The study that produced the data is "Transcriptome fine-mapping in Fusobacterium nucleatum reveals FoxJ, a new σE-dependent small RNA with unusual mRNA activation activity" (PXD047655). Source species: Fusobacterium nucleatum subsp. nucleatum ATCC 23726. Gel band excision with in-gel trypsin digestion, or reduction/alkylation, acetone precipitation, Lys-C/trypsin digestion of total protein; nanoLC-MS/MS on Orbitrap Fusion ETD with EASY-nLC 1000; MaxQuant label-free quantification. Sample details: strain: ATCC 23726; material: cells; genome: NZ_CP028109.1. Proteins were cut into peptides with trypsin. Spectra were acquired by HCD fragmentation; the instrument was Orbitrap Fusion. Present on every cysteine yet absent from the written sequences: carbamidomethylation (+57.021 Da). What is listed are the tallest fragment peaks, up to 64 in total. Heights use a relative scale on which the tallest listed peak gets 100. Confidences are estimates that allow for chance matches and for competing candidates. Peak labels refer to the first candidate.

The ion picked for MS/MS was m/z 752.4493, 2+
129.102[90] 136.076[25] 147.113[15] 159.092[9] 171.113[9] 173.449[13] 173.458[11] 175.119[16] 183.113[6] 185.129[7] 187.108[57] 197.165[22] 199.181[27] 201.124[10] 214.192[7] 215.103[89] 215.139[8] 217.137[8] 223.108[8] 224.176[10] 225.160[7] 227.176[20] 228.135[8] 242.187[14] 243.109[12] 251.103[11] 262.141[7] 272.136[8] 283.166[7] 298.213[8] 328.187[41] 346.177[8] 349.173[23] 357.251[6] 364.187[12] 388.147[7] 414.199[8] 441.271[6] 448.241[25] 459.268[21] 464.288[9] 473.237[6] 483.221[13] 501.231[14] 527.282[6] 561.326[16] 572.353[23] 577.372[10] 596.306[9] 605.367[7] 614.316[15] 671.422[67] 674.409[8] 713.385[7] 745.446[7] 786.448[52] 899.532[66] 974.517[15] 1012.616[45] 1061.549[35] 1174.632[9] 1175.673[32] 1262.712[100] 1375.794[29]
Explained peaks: 175.119 [y1], 459.268 [y4], 572.353 [y5], 671.422 [y6], 786.448 [y7], 899.532 [y8], 1012.616 [y9], 1175.673 [y10], 1262.712 [y11], 1375.794 [y12], 242.187 [b2], 605.367 [b5], 272.136 [y2-NH3], 224.176 [b2-H2O], 225.160 [b2-NH3], 214.192 [a2], 577.372 [a5], 171.113 [internal LG], 183.113 [internal LS-H2O], 187.108 [internal DV-CO], 199.181 [internal LI-CO], 201.124 [internal LS], 215.103 [internal DV], 223.108 [internal SY-CO], 227.176 [internal LI], 228.135 [internal LN], 251.103 [internal SY], 328.187 [internal IDV], 346.177 [internal LSY-H2O], 364.187 [internal LSY], 441.271 [internal LIDV], 136.076 [immonium Y]
Likeliest peptide: KLSYLIDVLGLNR
Chance of being right: 99%
Not ruled out: n/a
PTMs: none
Formula: C69H118N18O19
Mass error: +1.3 ppm
Matched intensity: 65%
Bond coverage: 10 of 12
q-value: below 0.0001
From protein: Peptidase S8/S53 domain-containing protein (HMPREF0397_1983, D5RFJ8)
Protein positions: 490-502
Protein's organism: Fusobacterium nucleatum
Neutral mass: 1502.884 Da
Order taken from the database: G10-N12